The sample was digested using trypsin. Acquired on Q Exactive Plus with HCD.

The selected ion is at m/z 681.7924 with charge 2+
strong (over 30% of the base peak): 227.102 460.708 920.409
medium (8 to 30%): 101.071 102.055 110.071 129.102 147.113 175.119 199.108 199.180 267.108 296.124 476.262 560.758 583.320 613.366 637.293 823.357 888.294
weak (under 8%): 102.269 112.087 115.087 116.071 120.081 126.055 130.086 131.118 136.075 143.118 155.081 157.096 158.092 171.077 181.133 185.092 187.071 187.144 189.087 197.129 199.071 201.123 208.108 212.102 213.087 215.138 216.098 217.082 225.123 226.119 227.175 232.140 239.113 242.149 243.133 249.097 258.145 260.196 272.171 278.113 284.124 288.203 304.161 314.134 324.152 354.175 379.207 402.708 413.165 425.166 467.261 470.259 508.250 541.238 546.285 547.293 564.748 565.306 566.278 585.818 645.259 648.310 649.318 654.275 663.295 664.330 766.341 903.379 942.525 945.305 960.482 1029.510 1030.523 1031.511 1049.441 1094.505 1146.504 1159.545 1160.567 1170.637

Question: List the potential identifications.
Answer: ESPEPGEEEFGR
Confidence: confident
Other candidates: nothing close

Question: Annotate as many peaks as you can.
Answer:
  920.409 y8
  460.708 y8++
  175.119 y1
  823.357 y7
  296.124 b3-H2O
  637.293 y5
  102.055 a1
  1146.504 y10
  379.207 y3
  284.124 int(EPG)
  508.250 y4
  199.071 b2-H2O
  766.341 y6
  120.081 imm F
  189.087 a2
  324.152 int(PEP)
  217.082 b2
  564.748 y10-H2O++
  158.092 y1-NH3
  232.140 y2
  112.087 imm R-NH3
  314.134 b3
  413.165 int(EPGE)
  903.379 y8-NH3
  425.166 b4-H2O

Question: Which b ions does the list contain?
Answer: b2 and b3.

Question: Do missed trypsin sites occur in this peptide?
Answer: It has none.

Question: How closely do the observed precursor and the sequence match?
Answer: Referenced to the computed m/z of 681.7940, the error is -2.4 ppm.

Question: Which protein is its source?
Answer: Modulator of apoptosis 1 (MOAP1, Q96BY2), residues 172 to 183.